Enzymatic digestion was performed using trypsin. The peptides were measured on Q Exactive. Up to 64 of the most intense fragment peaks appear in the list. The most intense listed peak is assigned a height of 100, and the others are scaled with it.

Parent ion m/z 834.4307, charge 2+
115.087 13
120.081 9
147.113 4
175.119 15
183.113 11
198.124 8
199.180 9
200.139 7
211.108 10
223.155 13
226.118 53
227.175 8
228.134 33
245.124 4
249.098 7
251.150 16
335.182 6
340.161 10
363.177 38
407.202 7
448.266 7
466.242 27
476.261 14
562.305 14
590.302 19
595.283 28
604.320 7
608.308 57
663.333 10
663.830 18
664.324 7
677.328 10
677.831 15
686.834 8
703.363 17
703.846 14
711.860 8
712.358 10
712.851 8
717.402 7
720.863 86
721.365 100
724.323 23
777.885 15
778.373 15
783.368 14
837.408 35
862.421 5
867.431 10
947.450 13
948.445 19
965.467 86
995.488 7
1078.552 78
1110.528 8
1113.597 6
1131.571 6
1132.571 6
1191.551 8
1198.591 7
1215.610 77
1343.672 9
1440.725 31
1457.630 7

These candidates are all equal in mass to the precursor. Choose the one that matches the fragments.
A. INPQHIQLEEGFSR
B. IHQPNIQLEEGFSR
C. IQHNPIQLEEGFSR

It's A: INPQHIQLEEGFSR. The b and y ion matches total 15 for A, 12 for B and 10 for C.

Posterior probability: 99%
Interpreted peaks: 721.365 -> y12++ M+1, 965.467 -> y8+, 720.863 -> y12++, 1078.552 -> y9+, 1215.610 -> y10+, 608.308 -> y10++, 226.118 -> int. PQ, 363.177 -> int. PQH, 837.408 -> y7+, 228.134 -> b2+, 1440.725 -> y12+, 595.283 -> y5+, 466.242 -> y4+, 724.323 -> y6+, 948.445 -> y8-NH3+, 590.302 -> b5+, 663.830 -> y11-NH3++, 251.150 -> int. HI, 777.885 -> y13++, 175.119 -> y1+, 476.261 -> int. PQHI, 562.305 -> a5+, 223.155 -> int. HI-CO, 947.450 -> y8-H2O+, 211.108 -> b2-NH3+, 663.333 -> y11-H2O++, 712.358 -> y12-NH3++, 340.161 -> int. NPQ, 1343.672 -> y11+, 120.081 -> immonium F, 711.860 -> y12-H2O++, 198.124 -> int. PQ-CO, 604.320 -> int. PQHIQ, 200.139 -> a2+, 717.402 -> int. PQHIQL, 1198.591 -> y10-NH3+, 245.124 -> y2-NH3+